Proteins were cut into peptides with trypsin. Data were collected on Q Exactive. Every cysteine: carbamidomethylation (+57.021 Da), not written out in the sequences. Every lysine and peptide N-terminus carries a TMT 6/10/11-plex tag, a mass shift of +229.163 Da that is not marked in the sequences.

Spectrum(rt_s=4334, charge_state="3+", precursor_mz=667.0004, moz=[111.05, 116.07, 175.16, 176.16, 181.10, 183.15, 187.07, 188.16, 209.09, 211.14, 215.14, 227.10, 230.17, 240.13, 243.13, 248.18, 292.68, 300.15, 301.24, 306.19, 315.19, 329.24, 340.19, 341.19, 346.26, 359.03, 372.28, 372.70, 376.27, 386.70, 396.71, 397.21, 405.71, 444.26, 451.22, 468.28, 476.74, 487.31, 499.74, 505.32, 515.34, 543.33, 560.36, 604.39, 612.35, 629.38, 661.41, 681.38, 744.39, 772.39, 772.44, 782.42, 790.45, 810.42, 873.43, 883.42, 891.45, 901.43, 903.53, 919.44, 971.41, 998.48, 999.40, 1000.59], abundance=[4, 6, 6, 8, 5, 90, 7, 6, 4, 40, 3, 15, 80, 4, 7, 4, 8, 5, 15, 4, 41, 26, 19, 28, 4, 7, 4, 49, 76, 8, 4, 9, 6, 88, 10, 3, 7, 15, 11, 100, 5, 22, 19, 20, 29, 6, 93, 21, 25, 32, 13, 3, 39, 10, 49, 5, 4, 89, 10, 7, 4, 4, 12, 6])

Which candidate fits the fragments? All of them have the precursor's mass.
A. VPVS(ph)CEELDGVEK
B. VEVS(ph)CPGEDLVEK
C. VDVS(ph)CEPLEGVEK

C
b and y ions that find a matching peak: 5 for A, 4 for B and 11 for C.

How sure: secure, 99%
Matched peaks:
505.32	y2
661.41	y4
183.15	int. PL-CO
901.43	b6-H3PO4
444.26	b2
230.17	whole tag
376.27	y1
211.14	int. PL
790.45	y5
772.39	b5-H3PO4
612.35	b4-H3PO4
329.24	b1
543.33	b3
604.39	y3
340.19	int. EPL
301.24	a1
487.31	y2-H2O
227.10	int. EP
772.44	y5-H2O
999.40	b6
903.53	y6
397.21	int. PLEG
243.13	int. LE
187.07	int. EG
1000.59	y7
515.34	a3
300.15	int. LEG
209.09	int. EP-H2O
971.41	a6
998.48	b7-H3PO4
215.14	int. LE-CO